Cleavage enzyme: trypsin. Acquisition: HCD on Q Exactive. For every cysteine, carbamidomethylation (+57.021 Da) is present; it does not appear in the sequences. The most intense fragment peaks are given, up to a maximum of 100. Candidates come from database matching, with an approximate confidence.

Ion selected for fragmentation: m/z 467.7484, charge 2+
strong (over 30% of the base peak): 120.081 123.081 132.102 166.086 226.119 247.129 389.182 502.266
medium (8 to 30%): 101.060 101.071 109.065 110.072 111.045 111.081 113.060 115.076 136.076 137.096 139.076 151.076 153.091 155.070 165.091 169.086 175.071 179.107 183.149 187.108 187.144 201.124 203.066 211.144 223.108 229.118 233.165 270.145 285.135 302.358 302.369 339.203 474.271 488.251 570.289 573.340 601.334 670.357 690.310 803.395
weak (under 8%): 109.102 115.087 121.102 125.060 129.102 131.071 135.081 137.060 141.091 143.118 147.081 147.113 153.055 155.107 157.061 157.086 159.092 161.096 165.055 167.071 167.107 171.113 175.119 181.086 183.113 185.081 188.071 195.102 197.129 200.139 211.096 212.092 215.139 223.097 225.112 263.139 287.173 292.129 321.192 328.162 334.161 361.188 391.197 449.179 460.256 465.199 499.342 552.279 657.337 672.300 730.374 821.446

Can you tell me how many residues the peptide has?
Peptide length = 8 residues.

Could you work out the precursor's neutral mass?
It comes to 933.482 Da, via (m/z − 1.00728) × 2.

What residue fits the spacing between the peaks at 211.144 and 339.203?
The spacing comes out at 128.059. That corresponds to glutamine (Q), residue mass 128.059.

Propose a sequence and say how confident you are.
{"LPQYVSDL": 0.98}

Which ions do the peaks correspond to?
101.07 Q immonium | 132.10 y1 | 136.08 Y immonium | 183.15 a2 | 211.14 b2 | 229.12 y2-H2O | 247.13 y2 | 321.19 b3-H2O | 334.16 y3 | 339.20 b3 | 389.18 PQY internal | 391.20 QYV internal | 465.20 YVSD internal | 474.27 a4 | 488.25 PQYV internal | 502.27 b4 | 573.34 a5 | 601.33 b5 | 670.36 b6-H2O | 690.31 PQYVSD internal | 803.40 b7